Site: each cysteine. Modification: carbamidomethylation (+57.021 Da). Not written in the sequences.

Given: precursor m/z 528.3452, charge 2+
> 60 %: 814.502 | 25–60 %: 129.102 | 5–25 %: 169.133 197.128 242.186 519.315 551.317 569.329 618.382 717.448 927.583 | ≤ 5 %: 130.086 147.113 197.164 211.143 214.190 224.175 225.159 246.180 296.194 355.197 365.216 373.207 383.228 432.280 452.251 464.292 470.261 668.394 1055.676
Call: KLPVVSSVVK [0.99]
Modified residues: none; Mass error: +0.8 ppm; Intensity explained: 92%; Cleavages seen: 8 of 9
Peak identities: 129.102 [y_1-H2O] | 130.086 [y_1-NH3] | 147.113 [y_1] | 169.133 [PV-CO internal] | 197.128 [PV internal] | 211.143 [LP internal] | 214.190 [a_2] | 224.175 [b_2-H2O] | 225.159 [b_2-NH3] | 242.186 [b_2] | 246.180 [y_2] | 296.194 [PVV internal] | 373.207 [VVSS internal] | 383.228 [PVVS internal] | 432.280 [y_4] | 464.292 [y_9 2+] | 470.261 [PVVSS internal] | 519.315 [y_5] | 569.329 [PVVSSV internal] | 618.382 [y_6] | 717.448 [y_7] | 814.502 [y_8] | 927.583 [y_9] | 1055.676 [parent]

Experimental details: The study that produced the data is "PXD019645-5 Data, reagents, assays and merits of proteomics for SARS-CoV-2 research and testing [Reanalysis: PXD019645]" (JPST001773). Proteins were subjected to digestion with trypsin. Data acquired on Orbitrap Fusion Lumos.